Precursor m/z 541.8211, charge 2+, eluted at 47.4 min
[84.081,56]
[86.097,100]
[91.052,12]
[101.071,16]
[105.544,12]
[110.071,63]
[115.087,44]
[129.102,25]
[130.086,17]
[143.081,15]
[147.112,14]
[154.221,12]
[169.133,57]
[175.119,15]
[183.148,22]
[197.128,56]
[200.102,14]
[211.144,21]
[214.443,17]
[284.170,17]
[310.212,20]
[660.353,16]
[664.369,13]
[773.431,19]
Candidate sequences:
- LPVIAAYAHK 99%
Elemental formula: C52H83N13O12 | Calculated mass: 1081.6284 Da | Mass error: -0.7 ppm | Intensity explained: 83% | Cleavages seen: 5 of 9 | Observed mass: 1081.628 Da | Order taken from the database: L1-P2, A5-A8
Peak identities: 84.081 imm. K-NH3 | 86.097 imm. L/I | 110.071 imm. H | 115.087 AA-CO internal | 129.102 y1-H2O | 130.086 y1-NH3 | 143.081 AA internal | 147.112 y1 | 169.133 PV-CO internal | 183.148 a2 | 197.128 PV internal | 211.144 b2 | 284.170 y2 | 310.212 b3 | 660.353 y6 | 773.431 y7

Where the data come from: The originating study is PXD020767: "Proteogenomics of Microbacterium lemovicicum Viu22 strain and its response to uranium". organism=Microbacterium sp. LEw-1055. Protease for the digest: trypsin. Acquisition instrument: Q Exactive HF.